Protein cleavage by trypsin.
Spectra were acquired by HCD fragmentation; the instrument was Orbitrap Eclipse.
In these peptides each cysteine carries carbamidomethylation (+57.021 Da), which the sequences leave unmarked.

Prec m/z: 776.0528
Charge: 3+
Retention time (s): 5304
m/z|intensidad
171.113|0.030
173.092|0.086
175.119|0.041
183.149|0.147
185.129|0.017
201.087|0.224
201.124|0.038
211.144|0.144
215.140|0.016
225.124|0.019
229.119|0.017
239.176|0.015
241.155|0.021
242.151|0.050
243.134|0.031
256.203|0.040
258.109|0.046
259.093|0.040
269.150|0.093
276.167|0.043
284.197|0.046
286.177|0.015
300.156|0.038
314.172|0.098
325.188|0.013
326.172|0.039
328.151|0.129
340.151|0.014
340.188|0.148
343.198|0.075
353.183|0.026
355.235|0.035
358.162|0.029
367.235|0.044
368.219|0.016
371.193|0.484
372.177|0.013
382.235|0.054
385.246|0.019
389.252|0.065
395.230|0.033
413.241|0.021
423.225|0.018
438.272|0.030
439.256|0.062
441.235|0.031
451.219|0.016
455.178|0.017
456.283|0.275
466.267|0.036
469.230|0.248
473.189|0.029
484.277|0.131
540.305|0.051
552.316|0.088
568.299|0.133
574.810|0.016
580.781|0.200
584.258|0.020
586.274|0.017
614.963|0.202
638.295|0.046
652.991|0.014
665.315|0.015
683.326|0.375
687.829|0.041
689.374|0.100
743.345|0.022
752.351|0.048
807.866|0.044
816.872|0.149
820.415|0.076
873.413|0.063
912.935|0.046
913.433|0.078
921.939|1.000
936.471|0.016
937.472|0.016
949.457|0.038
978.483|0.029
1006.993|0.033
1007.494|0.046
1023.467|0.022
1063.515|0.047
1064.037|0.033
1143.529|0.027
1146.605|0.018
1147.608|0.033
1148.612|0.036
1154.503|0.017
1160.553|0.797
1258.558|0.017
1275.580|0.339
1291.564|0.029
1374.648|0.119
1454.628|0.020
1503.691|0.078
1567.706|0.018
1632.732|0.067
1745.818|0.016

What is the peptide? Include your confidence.
AELGIPLEEVDPNEMHYLTR
Reliability: 99%

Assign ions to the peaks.
921.939 y15(2+); 1160.553 y9; 371.193 b4; 683.326 internal-PLEEVD; 1275.580 y10; 456.283 a5; 469.230 internal-PLEE; 201.087 b2; 580.781 y9(2+); 816.872 y13(2+); 340.188 internal-PLE; 183.149 internal-IP-CO; 211.144 internal-IP; 568.299 internal-PLEEV; 484.277 b5; 1374.648 y11; 689.374 y5; 314.172 b3; 552.316 y4; 173.092 a2; 913.433 y15-NH3(2+); 1503.691 y12; 820.415 y6; 343.198 a4; 1632.732 y13; 389.252 y3; 873.413 y14(2+); 752.351 y12(2+); 912.935 y15-H2O(2+); 1007.494 y17(2+) 13C; 638.295 y10(2+); 284.197 internal-LGI; 807.866 y13-H2O(2+); 276.167 y2; 687.829 y11(2+); 175.119 y1; 259.093 internal-EE; 300.156 internal-ELG; 949.457 y7; 201.124 internal-EV-CO; 466.267 b5-H2O; 1006.993 y17(2+); 243.134 internal-EL; 171.113 internal-LG; 473.189 internal-EEVD; 358.162 internal-EEV; 978.483 y16(2+); 1143.529 y9-NH3; 353.183 b4-H2O; 743.345 y12-H2O(2+); 413.241 internal-ELGI; 225.124 internal-EL-H2O; 1258.558 y10-NH3; 229.119 internal-EV; 1745.818 y14; 215.140 internal-LT; 286.177 a3; 340.151 internal-EEV-H2O; 372.177 internal-LEE